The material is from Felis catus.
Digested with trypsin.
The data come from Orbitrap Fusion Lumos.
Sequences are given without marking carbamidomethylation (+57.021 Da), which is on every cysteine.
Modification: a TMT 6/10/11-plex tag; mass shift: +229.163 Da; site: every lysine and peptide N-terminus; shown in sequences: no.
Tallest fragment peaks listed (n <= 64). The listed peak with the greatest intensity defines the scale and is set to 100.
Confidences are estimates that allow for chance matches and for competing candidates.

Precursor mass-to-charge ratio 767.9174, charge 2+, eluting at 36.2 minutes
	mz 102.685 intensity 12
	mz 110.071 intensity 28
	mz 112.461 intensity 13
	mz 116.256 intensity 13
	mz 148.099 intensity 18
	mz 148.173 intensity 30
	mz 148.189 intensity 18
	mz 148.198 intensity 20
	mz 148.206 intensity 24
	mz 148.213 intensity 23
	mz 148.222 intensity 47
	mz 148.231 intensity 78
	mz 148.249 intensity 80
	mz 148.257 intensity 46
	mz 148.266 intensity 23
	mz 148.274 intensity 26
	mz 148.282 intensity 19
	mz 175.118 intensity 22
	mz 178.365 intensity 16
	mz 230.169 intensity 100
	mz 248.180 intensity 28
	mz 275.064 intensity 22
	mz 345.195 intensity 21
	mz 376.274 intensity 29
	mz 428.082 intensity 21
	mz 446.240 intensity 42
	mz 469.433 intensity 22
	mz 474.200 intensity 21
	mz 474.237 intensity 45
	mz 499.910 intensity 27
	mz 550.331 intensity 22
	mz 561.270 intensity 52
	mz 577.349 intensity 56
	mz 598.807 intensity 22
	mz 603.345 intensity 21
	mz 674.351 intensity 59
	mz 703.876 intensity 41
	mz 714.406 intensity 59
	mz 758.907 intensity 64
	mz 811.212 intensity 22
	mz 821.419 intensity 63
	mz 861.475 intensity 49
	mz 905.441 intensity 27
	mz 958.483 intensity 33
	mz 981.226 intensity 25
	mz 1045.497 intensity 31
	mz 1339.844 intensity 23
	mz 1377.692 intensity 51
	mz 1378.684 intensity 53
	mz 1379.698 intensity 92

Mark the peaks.
mz,ion
110.07,immonium H
230.17,whole tag
345.20,b1
376.27,y1
446.24,a2
474.24,b2
561.27,b3
577.35,y3
674.35,b4
714.41,y4
758.91,prec-H2O^2
821.42,b5
861.48,y5
958.48,b6

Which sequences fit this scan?
  DESLFHSNK	near certain